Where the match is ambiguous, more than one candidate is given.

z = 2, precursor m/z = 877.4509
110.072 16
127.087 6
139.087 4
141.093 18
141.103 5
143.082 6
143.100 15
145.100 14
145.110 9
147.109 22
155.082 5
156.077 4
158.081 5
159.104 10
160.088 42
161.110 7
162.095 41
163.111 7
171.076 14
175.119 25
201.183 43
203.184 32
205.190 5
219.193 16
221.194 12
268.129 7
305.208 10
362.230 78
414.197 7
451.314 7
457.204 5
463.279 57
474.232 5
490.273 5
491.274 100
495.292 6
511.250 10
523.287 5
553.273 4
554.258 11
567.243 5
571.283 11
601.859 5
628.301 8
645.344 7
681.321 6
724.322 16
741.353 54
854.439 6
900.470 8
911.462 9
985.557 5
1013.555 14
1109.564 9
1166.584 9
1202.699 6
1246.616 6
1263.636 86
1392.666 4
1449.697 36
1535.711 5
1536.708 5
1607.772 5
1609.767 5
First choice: (itraq8)-GEPGPTGLP(ox)GPP(ox)GER (favoured, 75%); alternatively something unlisted (outside chance, 25%)
Annotation:
127.087: int. PG-CO
143.082: int. P(ox)G-CO
155.082: int. PG
171.076: int. P(ox)G
175.119: y1
268.129: int. P(ox)GP
362.230: b1
457.204: y4-NH3
463.279: a2
474.232: y4
491.274: b2
523.287: int. PGPTGL
553.273: y5-H2O
554.258: y5-NH3
567.243: int. P(ox)GPP(ox)GE
571.283: y5
628.301: y6
645.344: b4
724.322: y7-NH3
741.353: y7
854.439: y8
900.470: b7
911.462: y9
985.557: a8
1013.555: b8
1109.564: y11
1166.584: y12
1246.616: y13-NH3
1263.636: y13
1392.666: y14

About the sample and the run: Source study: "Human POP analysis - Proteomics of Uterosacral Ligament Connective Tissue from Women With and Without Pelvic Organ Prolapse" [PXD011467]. The biological source of the sample is Homo sapiens. Sample conditions: material: uterosacral ligament connective tissue. Peptides were generated by digestion with trypsin. Mass spectrometer used: Q Exactive.